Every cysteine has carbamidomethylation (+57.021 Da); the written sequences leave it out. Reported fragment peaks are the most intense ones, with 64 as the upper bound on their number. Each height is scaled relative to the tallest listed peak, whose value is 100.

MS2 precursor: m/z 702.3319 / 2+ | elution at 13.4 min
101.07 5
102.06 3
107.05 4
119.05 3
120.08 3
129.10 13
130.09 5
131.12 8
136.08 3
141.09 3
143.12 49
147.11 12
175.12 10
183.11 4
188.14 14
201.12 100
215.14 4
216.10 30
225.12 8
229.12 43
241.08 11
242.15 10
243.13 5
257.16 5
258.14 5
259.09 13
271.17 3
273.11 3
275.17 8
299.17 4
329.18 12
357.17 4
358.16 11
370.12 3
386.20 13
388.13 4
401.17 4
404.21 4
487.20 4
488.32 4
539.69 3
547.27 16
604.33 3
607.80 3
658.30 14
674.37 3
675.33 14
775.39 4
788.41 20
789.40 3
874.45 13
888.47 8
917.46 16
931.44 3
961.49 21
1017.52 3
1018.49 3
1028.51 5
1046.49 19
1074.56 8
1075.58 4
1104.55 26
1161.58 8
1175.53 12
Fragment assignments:
147.11 y1 +K
275.17 y2 +Q
404.21 y3 +E
547.27 y4 +E[Methyl]
675.33 y5 +Q
788.41 y6 +L
917.46 y7 +E
1046.49 y8 +E
1175.53 y9 +E
229.12 b2 +DL
358.16 b3 +E
487.20 b4 +E
129.10 y1-H2O
130.09 y1-NH3
257.16 y2-H2O
258.14 y2-NH3
386.20 y3-H2O
658.30 y5-NH3
201.12 a2
215.14 internal LE-CO
225.12 internal LE-H2O
241.08 internal EE-H2O
242.15 internal LQ
243.13 internal LE
259.09 internal EE
273.11 internal E[Methyl]E
370.12 internal EEE-H2O
388.13 internal EEE
401.17 internal QE[Methyl]E
101.07 immonium Q
102.06 immonium E
Suggested sequence: DLEEELQE[Methyl]EQK
Match confidence: highly likely, 90%
Modifications: methylation on E8 | Calculated monoisotopic mass: 1402.6464 Da | Matched intensity: 59% | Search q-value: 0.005 | Protein: Myosin-2 heavy chain (mhcA, P08799) | Position in protein: 930-940 | Neutral mass: 1402.649 Da

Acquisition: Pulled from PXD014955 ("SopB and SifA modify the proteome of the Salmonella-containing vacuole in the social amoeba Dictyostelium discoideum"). Species listed for the study: Dictyostelium discoideum and Salmonella enterica subsp. enterica serovar Typhimurium str. 14028S. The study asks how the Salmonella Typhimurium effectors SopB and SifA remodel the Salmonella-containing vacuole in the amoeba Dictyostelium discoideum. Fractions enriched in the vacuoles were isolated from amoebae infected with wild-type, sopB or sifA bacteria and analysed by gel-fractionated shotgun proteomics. Digested with trypsin. The mass spectrometer used was Q Exactive, with HCD as the fragmentation method.